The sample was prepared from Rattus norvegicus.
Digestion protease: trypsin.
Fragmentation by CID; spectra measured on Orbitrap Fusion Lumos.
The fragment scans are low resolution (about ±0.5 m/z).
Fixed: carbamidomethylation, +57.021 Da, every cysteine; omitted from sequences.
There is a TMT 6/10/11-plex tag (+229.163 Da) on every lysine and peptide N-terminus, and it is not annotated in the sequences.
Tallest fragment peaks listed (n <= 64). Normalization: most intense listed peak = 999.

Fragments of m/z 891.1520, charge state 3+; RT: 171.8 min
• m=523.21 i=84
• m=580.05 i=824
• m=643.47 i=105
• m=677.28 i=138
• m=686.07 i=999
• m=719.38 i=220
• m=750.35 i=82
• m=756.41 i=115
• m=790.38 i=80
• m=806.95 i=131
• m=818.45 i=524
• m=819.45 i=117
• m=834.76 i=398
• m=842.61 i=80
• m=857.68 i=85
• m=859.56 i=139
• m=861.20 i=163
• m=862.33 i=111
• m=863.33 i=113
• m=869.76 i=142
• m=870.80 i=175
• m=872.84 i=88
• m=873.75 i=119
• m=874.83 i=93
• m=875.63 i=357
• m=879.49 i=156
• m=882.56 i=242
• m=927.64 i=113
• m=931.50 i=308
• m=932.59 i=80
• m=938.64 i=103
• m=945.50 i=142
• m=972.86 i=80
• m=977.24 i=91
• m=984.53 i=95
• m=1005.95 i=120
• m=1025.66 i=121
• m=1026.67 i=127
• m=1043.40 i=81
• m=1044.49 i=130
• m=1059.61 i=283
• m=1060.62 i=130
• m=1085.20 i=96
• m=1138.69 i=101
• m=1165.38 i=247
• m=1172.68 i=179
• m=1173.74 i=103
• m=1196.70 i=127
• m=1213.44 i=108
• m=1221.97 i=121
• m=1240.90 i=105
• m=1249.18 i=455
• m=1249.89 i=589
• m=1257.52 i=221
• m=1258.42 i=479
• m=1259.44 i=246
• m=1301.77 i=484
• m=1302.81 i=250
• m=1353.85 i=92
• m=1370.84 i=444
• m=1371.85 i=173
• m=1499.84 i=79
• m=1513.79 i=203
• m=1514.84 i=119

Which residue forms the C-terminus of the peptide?
R = arginine.

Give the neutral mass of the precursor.
Computed: 2670.434 Da. Method: (m/z − 1.00728) × 3.

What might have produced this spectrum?
ICSEVLQLEPDNVNALKDR (0.99)

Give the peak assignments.
y8^2 at 580.05 | y10^2 at 686.07 | b4 at 719.38 | y11^2 at 750.35 | a5 at 790.38 | y12^2 at 806.95 | b5 at 818.45 | b5 13C at 819.45 | y14^2 or y6-H2O at 927.64 | b6 at 931.50 | b6 13C at 932.59 | y6 at 945.50 | y15^2 at 977.24 | y7-H2O at 1026.67 | b7 at 1059.61 | b7 13C at 1060.62 | y17^2 at 1085.20 | y18^2 at 1165.38 | b8 at 1172.68 | b8 13C at 1173.74 | b18^2 at 1249.18 | b9 at 1301.77 | b9 13C at 1302.81 | y10 at 1370.84 | y10 13C at 1371.85 | y11 at 1499.84 | b11 at 1513.79 | b11 13C at 1514.84

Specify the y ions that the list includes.
y6, y8, y10, y11, y12, y15, y17 and y18.

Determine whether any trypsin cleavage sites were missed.
1: after K17.